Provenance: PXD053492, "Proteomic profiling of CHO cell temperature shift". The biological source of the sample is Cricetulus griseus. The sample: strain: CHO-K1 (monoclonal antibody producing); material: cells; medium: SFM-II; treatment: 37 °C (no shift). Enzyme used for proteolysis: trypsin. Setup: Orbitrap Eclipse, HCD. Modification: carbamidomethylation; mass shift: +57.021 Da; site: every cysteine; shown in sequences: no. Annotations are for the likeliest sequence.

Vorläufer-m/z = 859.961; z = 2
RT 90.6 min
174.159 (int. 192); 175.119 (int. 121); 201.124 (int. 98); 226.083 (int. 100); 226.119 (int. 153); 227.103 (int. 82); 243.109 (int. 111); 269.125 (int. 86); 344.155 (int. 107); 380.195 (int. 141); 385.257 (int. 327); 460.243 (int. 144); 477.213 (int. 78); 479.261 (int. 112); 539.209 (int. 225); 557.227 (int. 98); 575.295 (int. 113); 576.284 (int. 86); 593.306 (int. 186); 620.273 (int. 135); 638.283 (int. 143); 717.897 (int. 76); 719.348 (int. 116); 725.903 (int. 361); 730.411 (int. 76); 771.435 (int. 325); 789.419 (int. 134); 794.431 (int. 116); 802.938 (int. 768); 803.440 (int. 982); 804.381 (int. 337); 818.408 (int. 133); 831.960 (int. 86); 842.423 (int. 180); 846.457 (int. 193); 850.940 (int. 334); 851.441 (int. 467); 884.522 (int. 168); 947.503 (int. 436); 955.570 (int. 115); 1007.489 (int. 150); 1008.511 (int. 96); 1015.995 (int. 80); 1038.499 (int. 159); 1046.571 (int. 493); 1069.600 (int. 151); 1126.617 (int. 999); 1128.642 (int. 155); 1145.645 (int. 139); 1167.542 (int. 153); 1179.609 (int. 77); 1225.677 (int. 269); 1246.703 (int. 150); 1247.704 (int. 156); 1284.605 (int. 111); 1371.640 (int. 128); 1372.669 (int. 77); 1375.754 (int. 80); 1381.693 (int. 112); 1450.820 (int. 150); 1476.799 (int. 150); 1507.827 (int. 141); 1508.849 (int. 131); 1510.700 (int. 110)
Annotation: y11 at 1126.617; y16++ 13C at 803.440; y16++ at 802.938; p-NH3++ at 851.441; y14++ at 725.903; y3 at 385.257; y7 at 771.435; y12 at 1225.677; b7 at 593.306; y8 at 884.522; y10 at 1069.600; y14 at 1450.820; y15 at 1507.827; int PGPQ at 380.195; y1 at 175.119; y16-NH3++ at 794.431; y9 at 955.570; b7-H2O at 575.295; int PGPQV at 479.261; b4 at 269.125; b7-NH3 at 576.284; b6-NH3 at 477.213
Best match: GGPGPQVGNALGSLEPLR
Certainty: secure
Formula: C74H123N23O24
Backbone bonds with an ion: 11 of 17
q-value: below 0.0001
Source protein: Actin-related protein 5 (Actr5, A0A9J7G601)
Protein positions: 74-91
Taxon: Cricetulus griseus
Looks chimeric with: QNTETVVTGSLDDLVK, 2+, precursor 859.94. Ions: b2 at 243.109; b3 at 344.155; y8 at 846.457; y9 at 947.503; y10 at 1046.571; y11 at 1145.645